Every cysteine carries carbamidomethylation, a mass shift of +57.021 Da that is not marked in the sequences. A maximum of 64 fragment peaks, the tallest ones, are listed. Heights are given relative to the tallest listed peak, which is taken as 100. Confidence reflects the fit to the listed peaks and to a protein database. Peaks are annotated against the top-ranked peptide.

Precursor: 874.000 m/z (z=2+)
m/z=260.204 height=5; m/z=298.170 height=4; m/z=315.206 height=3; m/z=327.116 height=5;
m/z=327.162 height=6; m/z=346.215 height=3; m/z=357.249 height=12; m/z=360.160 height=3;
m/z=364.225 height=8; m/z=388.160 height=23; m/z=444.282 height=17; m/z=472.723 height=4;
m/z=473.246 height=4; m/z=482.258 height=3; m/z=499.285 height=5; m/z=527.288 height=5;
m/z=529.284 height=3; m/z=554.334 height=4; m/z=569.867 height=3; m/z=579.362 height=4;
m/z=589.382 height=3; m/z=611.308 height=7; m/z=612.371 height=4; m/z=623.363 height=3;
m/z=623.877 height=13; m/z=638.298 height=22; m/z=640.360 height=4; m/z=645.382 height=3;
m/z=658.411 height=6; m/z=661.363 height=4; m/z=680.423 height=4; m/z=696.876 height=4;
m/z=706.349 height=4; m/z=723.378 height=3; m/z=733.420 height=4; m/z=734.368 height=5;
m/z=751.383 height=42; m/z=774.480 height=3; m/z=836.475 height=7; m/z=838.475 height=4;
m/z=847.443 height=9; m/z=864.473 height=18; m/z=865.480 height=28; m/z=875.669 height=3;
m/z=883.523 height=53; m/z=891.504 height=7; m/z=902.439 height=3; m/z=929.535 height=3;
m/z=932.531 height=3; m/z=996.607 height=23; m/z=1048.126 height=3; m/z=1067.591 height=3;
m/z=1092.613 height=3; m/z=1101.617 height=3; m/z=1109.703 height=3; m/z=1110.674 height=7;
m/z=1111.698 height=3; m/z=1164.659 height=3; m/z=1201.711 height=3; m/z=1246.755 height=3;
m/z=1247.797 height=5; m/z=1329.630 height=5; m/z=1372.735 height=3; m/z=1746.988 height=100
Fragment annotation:
357.249 → y3 +PLK
444.282 → y4 +S
658.411 → y6 +TL
883.523 → y8 +PQ
996.607 → y9 +I
1109.703 → y10 +L
1246.755 → y11 +H
623.877 → y11^2
680.423 → y12^2 +L
388.160 → b3 +SNW
638.298 → b5 +LH
751.383 → b6 +L
864.473 → b7 +I
734.368 → b6-NH3
847.443 → b7-NH3
1372.735 → b12-H2O
836.475 → a7
865.480 → prec-NH3^2
1746.988 → prec
First choice: SNWLHLIPQTLSPLK, probability 0.99
Mods: none
Molecular formula: C82H131N21O21
Monoisotopic mass: 1745.9828 Da
Matched intensity: 69%
Bond coverage: 8 of 14
Protein: Cytoplasmic dynein 1 heavy chain 1 (Dync1h1, Q9JHU4)
Position in protein: 4383-4397
Order not fixed by the main ion series: S1-W3, P8-Q9, T10-L11, P13-K15

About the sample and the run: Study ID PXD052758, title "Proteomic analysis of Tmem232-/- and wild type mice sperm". The sample under study is from Mus musculus. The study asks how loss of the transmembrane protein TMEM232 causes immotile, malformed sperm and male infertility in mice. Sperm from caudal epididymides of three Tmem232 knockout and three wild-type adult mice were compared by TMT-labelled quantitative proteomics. Protein cleavage by trypsin. Instrument: timsTOF Pro. Where isotope peaks gave a fragment's charge, it was converted to its singly charged m/z.